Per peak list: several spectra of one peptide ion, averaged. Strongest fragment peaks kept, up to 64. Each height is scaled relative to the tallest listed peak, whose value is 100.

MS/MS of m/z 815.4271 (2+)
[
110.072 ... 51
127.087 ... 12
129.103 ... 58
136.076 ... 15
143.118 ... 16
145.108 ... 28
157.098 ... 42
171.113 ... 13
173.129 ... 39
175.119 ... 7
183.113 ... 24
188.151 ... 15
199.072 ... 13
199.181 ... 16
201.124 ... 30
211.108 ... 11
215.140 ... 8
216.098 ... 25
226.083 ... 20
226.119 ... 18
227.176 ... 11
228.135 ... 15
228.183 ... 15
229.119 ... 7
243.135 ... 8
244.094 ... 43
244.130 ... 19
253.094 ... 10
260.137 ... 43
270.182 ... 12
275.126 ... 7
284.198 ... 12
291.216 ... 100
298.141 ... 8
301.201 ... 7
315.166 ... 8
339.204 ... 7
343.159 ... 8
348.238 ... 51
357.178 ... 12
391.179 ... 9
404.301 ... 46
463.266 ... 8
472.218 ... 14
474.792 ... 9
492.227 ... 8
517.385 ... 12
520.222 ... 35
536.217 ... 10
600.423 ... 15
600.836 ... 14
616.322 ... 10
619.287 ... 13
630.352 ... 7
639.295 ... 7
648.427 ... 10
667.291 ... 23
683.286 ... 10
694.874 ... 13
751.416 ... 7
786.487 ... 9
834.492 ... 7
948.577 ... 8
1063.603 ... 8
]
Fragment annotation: y1 +K(itraq4) (291.216); y2 +L (404.301); y3 +L (517.385); y4 +M (648.427); y6 +AD (834.492); b1 +(itraq4)-D (260.137); b3 +M(ox)E (536.217); b4 +F (683.286); b3-CH4SO (472.218); b4-CH4SO (619.287); tag ion (145.108)
ID: (itraq4)-DM(ox)EFIADMLLK(itraq4)
Reliability: 50%
Other contenders: (itraq4)-DMEFIADM(ox)LLK(itraq4) 50%
Too few site-determining ions to place the modification firmly.

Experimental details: Material from Plasmodium falciparum was analysed. Fragmentation mode: HCD.